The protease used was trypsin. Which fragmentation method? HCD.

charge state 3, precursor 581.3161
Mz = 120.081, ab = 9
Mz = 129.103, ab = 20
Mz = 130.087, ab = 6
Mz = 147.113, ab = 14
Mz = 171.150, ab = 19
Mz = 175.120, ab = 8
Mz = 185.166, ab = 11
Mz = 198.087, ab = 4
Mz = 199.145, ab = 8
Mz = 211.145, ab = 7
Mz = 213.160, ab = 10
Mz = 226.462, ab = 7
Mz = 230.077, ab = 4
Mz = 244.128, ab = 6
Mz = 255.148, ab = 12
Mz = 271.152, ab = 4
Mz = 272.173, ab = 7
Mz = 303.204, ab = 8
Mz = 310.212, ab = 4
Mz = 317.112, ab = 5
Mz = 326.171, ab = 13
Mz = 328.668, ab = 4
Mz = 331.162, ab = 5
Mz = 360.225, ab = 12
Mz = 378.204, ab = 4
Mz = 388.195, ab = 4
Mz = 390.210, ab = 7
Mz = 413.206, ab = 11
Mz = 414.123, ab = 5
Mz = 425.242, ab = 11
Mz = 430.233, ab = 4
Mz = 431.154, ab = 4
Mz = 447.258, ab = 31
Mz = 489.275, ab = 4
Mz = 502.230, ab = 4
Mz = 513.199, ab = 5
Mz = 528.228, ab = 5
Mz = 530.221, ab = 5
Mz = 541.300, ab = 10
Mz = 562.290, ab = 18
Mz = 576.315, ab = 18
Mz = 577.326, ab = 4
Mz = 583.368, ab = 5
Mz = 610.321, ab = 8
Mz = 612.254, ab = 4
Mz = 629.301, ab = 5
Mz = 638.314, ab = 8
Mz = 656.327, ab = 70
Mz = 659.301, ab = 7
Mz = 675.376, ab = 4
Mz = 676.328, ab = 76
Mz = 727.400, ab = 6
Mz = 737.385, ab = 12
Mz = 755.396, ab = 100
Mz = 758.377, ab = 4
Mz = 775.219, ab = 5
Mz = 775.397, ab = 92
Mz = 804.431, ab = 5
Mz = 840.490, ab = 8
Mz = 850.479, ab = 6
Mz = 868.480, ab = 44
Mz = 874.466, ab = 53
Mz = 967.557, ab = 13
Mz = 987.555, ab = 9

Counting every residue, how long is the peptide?
Its length is 17 residues.

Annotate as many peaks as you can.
[(755.396, "b7+"), (775.397, "y8+"), (676.328, "y7+"), (656.327, "b6+"), (874.466, "y9+"), (868.480, "b8+"), (447.258, "y5+"), (129.103, "y1-H2O+"), (171.150, "VV-CO internal"), (562.290, "y6+"), (147.113, "y1+"), (967.557, "b9+"), (326.171, "PLD internal"), (360.225, "y4+"), (737.385, "b7-H2O+"), (185.166, "VI-CO internal"), (425.242, "PLDV internal"), (413.206, "DSPL internal"), (213.160, "VI internal"), (541.300, "b5+"), (987.555, "y10+"), (638.314, "b6-H2O+"), (303.204, "y3+"), (199.145, "VV internal"), (840.490, "a8+"), (659.301, "y7-NH3+"), (211.145, "PL internal"), (244.128, "b2+"), (727.400, "a7+"), (130.087, "y1-NH3+"), (317.112, "NDS internal"), (331.162, "b3+"), (328.668, "b6++"), (230.077, "ND internal"), (758.377, "y8-NH3+"), (430.233, "y5-NH3+"), (271.152, "b5++"), (378.204, "b7++")]

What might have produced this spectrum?
KDSPLDVIVVNDSGGVK [0.99]

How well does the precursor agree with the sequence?
The theoretical value, m/z 581.3159, yields a relative error of +0.4 ppm.